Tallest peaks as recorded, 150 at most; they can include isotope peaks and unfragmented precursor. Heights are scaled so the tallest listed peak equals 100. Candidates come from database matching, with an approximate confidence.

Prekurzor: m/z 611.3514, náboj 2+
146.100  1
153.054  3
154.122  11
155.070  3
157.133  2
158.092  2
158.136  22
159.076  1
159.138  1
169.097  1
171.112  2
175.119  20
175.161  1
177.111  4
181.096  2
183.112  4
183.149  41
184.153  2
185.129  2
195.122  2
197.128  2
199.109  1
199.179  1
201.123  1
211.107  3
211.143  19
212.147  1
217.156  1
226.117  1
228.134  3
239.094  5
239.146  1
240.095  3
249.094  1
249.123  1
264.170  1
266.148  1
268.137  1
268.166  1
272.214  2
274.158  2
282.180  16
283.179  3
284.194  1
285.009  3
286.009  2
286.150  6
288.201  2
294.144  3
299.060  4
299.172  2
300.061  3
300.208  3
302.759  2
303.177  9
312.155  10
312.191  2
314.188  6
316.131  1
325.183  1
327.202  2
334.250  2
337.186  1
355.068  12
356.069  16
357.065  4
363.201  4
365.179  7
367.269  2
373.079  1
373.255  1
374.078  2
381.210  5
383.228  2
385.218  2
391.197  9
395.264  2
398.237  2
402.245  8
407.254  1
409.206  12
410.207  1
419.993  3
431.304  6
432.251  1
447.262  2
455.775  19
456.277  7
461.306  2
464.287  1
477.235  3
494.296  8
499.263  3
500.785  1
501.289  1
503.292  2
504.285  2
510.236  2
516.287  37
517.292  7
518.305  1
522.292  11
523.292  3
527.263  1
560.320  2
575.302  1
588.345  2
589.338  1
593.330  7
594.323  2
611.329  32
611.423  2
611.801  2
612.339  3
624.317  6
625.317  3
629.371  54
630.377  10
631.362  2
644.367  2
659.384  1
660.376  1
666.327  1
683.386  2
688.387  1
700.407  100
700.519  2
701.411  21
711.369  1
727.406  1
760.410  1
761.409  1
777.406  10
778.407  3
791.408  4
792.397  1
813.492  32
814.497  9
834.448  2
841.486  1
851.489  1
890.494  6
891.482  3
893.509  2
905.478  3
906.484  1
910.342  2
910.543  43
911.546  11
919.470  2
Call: (-17.03)-QVTPLALNVQR (99%)
Theoretical neutral mass: 1220.6877 Da; Precursor error: +0.4 ppm; Intensity explained: 66%; Cleavages seen: 9 of 10; Stretches of unproven order: Q1-V2
Assignments: y1 175.119, y2 303.177, y3 402.245, y4 516.287, y5 629.371, y6 700.407, y7 813.492, y7^2 407.254, y8 910.543, y8^2 455.775, b2 211.107, b3 312.155, b4 409.206, b5 522.292, b6 593.330, y1-NH3 158.092, y2-NH3 286.150, y3-NH3 385.218, y4-NH3 499.263, y6-NH3 683.386, y8-NH3^2 447.262, b3-H2O 294.144, b4-H2O 391.197, b5-H2O 504.285, a2 183.112, a4 381.210, a5 494.296, LA-CO internal 157.133, TP-CO internal 171.112, TP-H2O internal 181.096, PL-CO internal 183.149, LA internal 185.129, TP internal 199.109, VT internal 201.123, PL internal 211.143, LN internal 228.134, PLA internal 282.180, ALN internal 299.172, TPL internal 312.191, LNV internal 327.202, TPLA internal 383.228, PLAL internal 395.264, ALNV internal 398.237, PL-CO internal isotope 184.153, PL internal isotope 212.147, b4 isotope 410.207, y8^2 isotope 456.277, y4 isotope 517.292, b5 isotope 523.292, y5 isotope 630.377, y6 isotope 701.411, y7 isotope 814.497, y8 isotope 911.546

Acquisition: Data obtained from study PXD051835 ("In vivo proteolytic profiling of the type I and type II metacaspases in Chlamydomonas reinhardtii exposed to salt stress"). organism=Chlamydomonas reinhardtii. Cell lysis, protein N-termini and lysines butyrylated with light (wild type) or heavy 13C4 (mutant) NHS-butyrate, 1:1 mixing, ArgC-like trypsin digestion, SCX N-terminal peptide enrichment, methionine oxidation; nanoLC C18, Q Exactive HF DDA top-8. Conditions of this sample: material: cells; extract: N-terminal peptides enriched by strong cation exchange; mix: wild type (light label) and metacaspase mutant (heavy label). Protease used: trypsin. The measurements used Q Exactive HF as the mass spectrometer and HCD for fragmentation.